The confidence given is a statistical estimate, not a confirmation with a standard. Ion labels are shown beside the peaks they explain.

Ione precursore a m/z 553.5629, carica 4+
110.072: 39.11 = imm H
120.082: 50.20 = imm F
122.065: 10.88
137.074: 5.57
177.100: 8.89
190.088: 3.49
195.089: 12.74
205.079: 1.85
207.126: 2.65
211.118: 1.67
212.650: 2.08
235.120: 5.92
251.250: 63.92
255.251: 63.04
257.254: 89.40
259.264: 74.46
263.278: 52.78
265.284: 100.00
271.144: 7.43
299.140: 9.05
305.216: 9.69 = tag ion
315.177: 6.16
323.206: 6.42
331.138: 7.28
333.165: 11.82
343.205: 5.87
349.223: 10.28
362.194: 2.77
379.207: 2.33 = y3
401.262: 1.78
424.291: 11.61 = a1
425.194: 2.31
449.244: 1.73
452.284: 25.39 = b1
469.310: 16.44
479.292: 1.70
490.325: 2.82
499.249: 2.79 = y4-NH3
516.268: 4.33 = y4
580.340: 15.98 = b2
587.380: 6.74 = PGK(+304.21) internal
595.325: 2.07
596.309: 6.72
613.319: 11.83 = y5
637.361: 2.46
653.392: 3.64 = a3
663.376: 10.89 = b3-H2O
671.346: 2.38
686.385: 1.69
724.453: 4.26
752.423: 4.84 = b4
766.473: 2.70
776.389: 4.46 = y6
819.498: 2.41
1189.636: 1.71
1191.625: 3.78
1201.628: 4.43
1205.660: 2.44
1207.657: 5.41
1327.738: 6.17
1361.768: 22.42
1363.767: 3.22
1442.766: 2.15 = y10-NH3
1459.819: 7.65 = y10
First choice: (+304.21)-FQTAPPGK(+304.21)YPHGFR
P(correct): 0.99
Not ruled out: n/a
Mods: a TMTpro tag on the N-terminus and a TMTpro tag on K8; Monoisotopic mass: 2210.2246 Da; Share of listed intensity explained: 24%; Taxon: Cricetulus griseus; Residues whose order the peaks leave open: T3-A4, P5-K8, G12-R14

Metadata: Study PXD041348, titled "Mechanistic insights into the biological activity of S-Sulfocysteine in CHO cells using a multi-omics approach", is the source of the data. Species of origin: Cricetulus griseus. Experimental condition: run type: fraction series; strain: CHO-K1 GS; material: cells; extract: tryptic peptides, high pH reversed-phase fraction; fraction: fraction 4. Digestion of the proteins employed trypsin. Acquisition instrument: timsTOF Pro.